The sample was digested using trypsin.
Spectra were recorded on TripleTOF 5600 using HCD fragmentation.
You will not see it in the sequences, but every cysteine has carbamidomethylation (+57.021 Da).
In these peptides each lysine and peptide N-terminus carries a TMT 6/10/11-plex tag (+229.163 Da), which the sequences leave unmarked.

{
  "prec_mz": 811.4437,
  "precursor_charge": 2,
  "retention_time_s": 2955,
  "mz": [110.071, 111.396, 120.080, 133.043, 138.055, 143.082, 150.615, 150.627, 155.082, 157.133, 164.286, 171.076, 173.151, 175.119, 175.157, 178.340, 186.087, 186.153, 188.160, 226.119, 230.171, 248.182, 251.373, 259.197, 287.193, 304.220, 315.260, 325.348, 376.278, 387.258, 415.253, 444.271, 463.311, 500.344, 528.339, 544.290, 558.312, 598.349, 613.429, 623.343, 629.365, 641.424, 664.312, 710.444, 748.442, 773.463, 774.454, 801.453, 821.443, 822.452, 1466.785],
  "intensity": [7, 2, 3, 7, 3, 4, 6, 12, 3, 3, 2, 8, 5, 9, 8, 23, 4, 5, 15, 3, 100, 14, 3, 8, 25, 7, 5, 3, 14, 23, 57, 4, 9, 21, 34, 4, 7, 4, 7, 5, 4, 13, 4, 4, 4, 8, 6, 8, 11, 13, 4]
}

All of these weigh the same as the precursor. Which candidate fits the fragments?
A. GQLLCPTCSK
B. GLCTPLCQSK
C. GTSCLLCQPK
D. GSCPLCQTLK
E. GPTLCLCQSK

Candidate A: GQLLCPTCSK. How many b and y ions does each candidate match? 9 for A, 3 for B, 2 for C, 2 for D and 3 for E.

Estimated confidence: 99%
Peaks accounted for: 376.278: y1+, 463.311: y2+, 623.343: y3+, 821.443: y5+, 287.193: b1+, 415.253: b2+, 528.339: b3+, 641.424: b4+, 801.453: b5+, 259.197: a1+, 387.258: a2+, 500.344: a3+, 613.429: a4+, 773.463: a5+, 133.043: imm. C(cam), 230.171: cleaved tag